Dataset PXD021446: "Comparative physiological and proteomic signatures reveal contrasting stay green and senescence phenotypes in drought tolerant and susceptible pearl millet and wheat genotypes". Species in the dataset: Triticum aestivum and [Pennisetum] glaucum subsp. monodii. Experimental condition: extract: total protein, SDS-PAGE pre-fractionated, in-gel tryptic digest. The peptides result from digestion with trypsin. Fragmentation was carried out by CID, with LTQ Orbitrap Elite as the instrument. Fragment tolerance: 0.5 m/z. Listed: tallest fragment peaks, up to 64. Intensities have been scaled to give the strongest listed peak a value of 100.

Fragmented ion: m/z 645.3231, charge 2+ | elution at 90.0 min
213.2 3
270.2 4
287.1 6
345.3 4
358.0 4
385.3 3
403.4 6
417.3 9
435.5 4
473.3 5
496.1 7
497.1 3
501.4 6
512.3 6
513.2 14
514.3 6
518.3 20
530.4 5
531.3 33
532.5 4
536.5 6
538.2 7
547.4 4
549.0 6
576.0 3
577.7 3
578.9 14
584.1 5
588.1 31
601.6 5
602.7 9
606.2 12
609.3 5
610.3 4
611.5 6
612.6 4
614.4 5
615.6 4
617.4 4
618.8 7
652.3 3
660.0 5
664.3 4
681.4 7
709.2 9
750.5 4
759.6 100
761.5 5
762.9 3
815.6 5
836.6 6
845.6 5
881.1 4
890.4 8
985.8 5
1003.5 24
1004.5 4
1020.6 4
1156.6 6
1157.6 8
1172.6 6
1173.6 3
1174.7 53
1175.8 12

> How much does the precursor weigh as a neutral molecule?
1288.632 Da, where the mass equals 2 times (m/z − 1.00728).

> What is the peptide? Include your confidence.
1. SVTDQPDFLK[+43.0058]P 0.90

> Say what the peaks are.
287.1 (y2); 385.3 (b4-H2O); 513.2 (b5-H2O); 530.4 (y4-NH3); 531.3 (b5); 547.4 (y4); 578.9 (b10-H2O 2+); 588.1 (b10 2+); 759.6 (y6); 890.4 (b8); 1003.5 (b9); 1004.5 (b9 M+1); 1156.6 (b10-H2O); 1157.6 (b10-NH3); 1174.7 (b10); 1175.8 (b10 M+1)

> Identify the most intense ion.
mz=759.6; ion=y6; description=the last 6 residues (PDFLKP), charge 1+

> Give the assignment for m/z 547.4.
Peak m/z 547.4 -> y4: the last 4 residues (FLKP), charge 1+.